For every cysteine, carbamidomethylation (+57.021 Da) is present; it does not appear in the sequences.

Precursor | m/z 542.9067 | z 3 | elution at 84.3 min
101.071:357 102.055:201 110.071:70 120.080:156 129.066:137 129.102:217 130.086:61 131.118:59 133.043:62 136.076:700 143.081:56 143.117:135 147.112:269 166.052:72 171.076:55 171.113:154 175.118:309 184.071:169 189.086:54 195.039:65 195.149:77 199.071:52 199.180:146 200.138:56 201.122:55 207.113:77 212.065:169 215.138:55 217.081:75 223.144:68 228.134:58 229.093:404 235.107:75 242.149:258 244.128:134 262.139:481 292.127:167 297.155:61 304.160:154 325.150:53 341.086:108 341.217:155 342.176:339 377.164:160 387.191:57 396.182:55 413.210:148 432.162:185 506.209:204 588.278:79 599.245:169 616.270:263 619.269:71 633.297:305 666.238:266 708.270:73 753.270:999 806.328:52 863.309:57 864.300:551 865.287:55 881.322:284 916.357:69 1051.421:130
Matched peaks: 147.11 [y1]; 262.14 [y2]; 377.16 [y3]; 189.09 [y3++]; 506.21 [y4]; 666.24 [y5]; 753.27 [y6]; 881.32 [y7]; 1051.42 [y9]; 229.09 [b2]; 342.18 [b3]; 413.21 [b4]; 633.30 [b6]; 129.10 [y1-H2O]; 130.09 [y1-NH3]; 244.13 [y2-H2O]; 863.31 [y7-H2O]; 864.30 [y7-NH3]; 432.16 [y7-H2O++]; 599.25 [y10-NH3++]; 212.07 [b2-NH3]; 325.15 [b3-NH3]; 396.18 [b4-NH3]; 616.27 [b6-NH3]; 143.12 [internal GL-CO]; 171.11 [internal GL]; 200.14 [internal NI-CO]; 207.11 [internal AY-CO]; 228.13 [internal NI]; 235.11 [internal AY]; 242.15 [internal LQ]; 292.13 [internal AYG]; 101.07 [imm(Q)]; 102.06 [imm(E)]; 133.04 [imm(C(cam))]; 136.08 [imm(Y)]
Interpretation: NNIAYGLQSCEDDK
Confidence in the match: secure
Mods: only the fixed ones
Elemental formula: C66H103N19O27S
Monoisotopic mass: 1625.6992 Da
Error: -0.5 ppm
Intensity explained: 76%
Protein match: Antigen peptide transporter 2 (TAP2, Q03519)
Residues: 562-575
Organism: Homo sapiens
Precursor neutral mass: 1625.698 Da
Order not fixed by the main ion series: none

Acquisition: The sample was obtained from Homo sapiens. Experimental condition: material: colorectal tissue, microdissected cells (FFPE); clinical group: normal mucosa. Cleaved with trypsin. Fragmentation: HCD.